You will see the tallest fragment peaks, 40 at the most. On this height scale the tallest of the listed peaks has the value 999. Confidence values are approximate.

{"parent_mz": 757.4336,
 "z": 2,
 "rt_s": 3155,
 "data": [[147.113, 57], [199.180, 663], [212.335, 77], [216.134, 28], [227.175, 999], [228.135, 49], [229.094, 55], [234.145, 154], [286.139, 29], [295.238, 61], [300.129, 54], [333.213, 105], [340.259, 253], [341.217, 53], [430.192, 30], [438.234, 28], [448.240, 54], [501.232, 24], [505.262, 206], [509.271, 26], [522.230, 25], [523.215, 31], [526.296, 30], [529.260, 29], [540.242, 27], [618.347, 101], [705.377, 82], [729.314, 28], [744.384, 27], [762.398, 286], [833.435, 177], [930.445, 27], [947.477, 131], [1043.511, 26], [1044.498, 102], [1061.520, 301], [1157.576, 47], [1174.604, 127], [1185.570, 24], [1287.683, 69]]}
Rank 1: LLLINNAGSLGDVSK [firm]
Modifications: none
Elemental formula: C66H116N18O22
Share of listed intensity explained: 91%
Bond coverage: 13 of 14
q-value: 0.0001
Source protein: Sepiapterin reductase (SPR, P35270)
Organism: Homo sapiens
Measured neutral mass: 1512.853 Da
Peak labels: 227.175 -> b2, 199.180 -> a2, 1061.520 -> y11, 762.398 -> y8, 340.259 -> b3, 505.262 -> y5, 833.435 -> y9, 234.145 -> y2, 947.477 -> y10, 1174.604 -> y12, 333.213 -> y3, 1044.498 -> y11-NH3, 618.347 -> y6, 705.377 -> y7, 1287.683 -> y13, 147.113 -> y1, 229.094 -> internal NN, 448.240 -> y4, 300.129 -> internal NNA, 341.217 -> internal LIN, 228.135 -> internal IN, 1157.576 -> y12-NH3, 286.139 -> internal LGD, 216.134 -> y2-H2O, 930.445 -> y10-NH3, 744.384 -> y8-H2O, 1043.511 -> y11-H2O

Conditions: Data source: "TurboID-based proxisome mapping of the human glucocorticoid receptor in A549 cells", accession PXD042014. The origin of the sample is Homo sapiens. Sample conditions: strain: A549; material: cells; extract: streptavidin pull-down of biotinylated proteins. Protease: trypsin. Setup: Q Exactive HF, HCD.